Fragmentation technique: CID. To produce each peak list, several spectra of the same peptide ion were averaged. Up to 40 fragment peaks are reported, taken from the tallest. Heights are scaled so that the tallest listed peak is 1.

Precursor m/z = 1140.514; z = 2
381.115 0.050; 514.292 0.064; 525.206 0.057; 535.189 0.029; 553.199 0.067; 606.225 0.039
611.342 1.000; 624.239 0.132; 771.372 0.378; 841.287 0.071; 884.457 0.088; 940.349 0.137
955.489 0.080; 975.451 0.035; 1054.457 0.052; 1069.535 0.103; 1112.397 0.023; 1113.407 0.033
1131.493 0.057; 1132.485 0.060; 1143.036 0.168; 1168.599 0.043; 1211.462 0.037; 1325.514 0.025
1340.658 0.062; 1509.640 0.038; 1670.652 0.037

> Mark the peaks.
514.292 → y4
611.342 → y5 +P
771.372 → y6 +C(+57.02)
884.457 → y7 +L
955.489 → y8 +A
1069.535 → y9 +N
1168.599 → y10 +V
1340.658 → y12 +GD
1054.457 → y19²⁺
553.199 → b5
624.239 → b6 +A
841.287 → b8 +GC(+57.02)
940.349 → b9 +V
1112.397 → b11 +GD
1211.462 → b12 +V
1325.514 → b13 +N
1509.640 → b15 +AL
535.189 → b5-H2O
606.225 → b6-H2O
525.206 → a5
1131.493 → precursor-H2O²⁺
381.115 → internal-C(+57.02)GY

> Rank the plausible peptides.
ATC(+57.02)GYAGC(+57.02)VGDVNALC(+57.02)PPELR
Confidence: confident, 99%
Not ruled out: none found

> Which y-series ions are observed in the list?
y4, y5, y6, y7, y8, y9, y10, y12 and y19.

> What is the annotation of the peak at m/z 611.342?
It is y5 at m/z 611.342: the last 5 residues (PPELR), charge 1+.